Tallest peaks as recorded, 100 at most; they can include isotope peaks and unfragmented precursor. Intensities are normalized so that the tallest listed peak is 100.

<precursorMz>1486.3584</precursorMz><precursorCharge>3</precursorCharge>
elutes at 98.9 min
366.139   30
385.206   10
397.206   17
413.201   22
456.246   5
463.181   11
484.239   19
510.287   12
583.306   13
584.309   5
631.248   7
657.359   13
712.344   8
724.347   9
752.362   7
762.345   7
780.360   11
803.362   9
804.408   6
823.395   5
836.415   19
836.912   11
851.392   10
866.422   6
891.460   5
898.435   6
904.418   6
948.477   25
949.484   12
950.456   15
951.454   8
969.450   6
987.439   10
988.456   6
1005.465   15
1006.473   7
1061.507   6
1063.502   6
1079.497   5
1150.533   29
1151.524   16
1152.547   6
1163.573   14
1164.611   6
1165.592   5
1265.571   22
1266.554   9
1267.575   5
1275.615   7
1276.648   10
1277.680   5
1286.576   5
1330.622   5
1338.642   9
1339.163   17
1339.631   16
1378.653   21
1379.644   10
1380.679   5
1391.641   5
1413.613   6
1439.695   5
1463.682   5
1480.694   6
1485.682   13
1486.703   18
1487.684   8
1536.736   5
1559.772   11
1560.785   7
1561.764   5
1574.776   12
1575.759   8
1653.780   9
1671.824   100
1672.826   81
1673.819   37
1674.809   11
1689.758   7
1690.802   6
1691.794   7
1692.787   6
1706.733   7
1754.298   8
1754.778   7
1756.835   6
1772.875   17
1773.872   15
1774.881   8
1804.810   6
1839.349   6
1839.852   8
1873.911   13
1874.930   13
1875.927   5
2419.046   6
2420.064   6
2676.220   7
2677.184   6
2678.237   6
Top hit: GFYPSDIAVEWESNGQPENNYK[Carboxymethyl]TTPPVLDSDGSFFLYSK (moderate, 70%); alternatively something unlisted (very low, 30%)
Ions assigned: 397.21: y3, 413.20: internal PSDI, 463.18: internal YPSD, 484.24: internal PSDIA, 510.29: y4, 583.31: internal PSDIAV, 584.31: internal PSDIAV isotope, 657.36: y5, 752.36: a7, 762.35: b7-H2O, 780.36: b7, 823.40: a8, 836.42: y15++, 836.91: y15++ isotope, 851.39: b8, 891.46: y7, 948.48: y8, 949.48: y8 isotope, 950.46: b9, 951.45: b9 isotope, 1061.51: b10-H2O, 1063.50: y9, 1079.50: b10, 1150.53: y10, 1265.57: b11, 1330.62: y23-NH3++, 1339.16: y23++, 1378.65: y12, 1480.69: p-NH3+++, 1574.78: y14, 1653.78: y15-H2O, 1671.82: y15, 1672.83: y15 isotope, 1673.82: y15 2nd isotope, 1674.81: y15 3rd isotope, 1689.76: y29++, 1754.30: y30++, 1772.88: y16, 1773.87: y16 isotope, 1774.88: y16 2nd isotope, 1839.35: y32++, 1839.85: y32++ isotope, 1873.91: y17, 1874.93: y17 isotope, 1875.93: y17 2nd isotope

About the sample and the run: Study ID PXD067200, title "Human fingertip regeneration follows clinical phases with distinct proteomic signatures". This one is from Homo sapiens. The sample: material: wound fluid; clinical group: fingertip amputation wound; treatment: silicone finger cap. Enzyme used for proteolysis: trypsin. MS instrument: Q Exactive HF.